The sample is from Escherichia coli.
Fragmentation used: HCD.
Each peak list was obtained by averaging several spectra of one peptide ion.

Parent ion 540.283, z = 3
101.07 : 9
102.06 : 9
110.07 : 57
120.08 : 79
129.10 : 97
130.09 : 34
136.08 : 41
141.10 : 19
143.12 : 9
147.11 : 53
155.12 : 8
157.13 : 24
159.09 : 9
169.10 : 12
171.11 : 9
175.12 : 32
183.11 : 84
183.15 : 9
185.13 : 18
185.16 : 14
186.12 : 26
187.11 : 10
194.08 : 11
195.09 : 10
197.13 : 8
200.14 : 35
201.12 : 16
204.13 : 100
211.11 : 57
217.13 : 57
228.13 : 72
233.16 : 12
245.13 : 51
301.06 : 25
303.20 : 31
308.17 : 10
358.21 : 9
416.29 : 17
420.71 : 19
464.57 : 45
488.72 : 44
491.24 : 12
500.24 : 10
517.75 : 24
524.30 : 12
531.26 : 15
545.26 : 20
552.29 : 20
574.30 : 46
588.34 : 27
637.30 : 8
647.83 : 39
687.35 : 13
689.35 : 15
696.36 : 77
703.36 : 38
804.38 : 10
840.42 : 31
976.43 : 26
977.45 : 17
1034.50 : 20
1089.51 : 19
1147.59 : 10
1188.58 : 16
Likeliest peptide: LNPFIGHHN(deam)GDIVGK
Match probability: 0.99
Mods: deamidation on N9
Theoretical neutral mass: 1617.8263 Da
Matched intensity: 69%
Bonds covered: 11 of 14
Organism: Escherichia coli
Identified fragments:
ion	m/z
Imm-H	110.07
Imm-F	120.08
y1-H2O	129.10
y1-NH3	130.09
int. IG-CO	143.12
y1	147.11
int. IG	171.11
y2-H2O	186.12
y2-NH3	187.11
int. GH	195.09
a2	200.14
y2	204.13
b2-NH3	211.11
int. PF-CO	217.13
b2	228.13
int. PF	245.13
y3	303.20
int. IGH	308.17
int. PFI	358.21
y4	416.29
y8 2+	420.71
y13 3+	464.57
y10 2+	517.75
int. PFIGH	552.29
y11 2+	574.30
y6	588.34
y12 2+	647.83
y13-H2O 2+	687.35
int. PFIGHH	689.35
y13 2+	696.36
y7	703.36
y8	840.42
y10	1034.50
y11	1147.59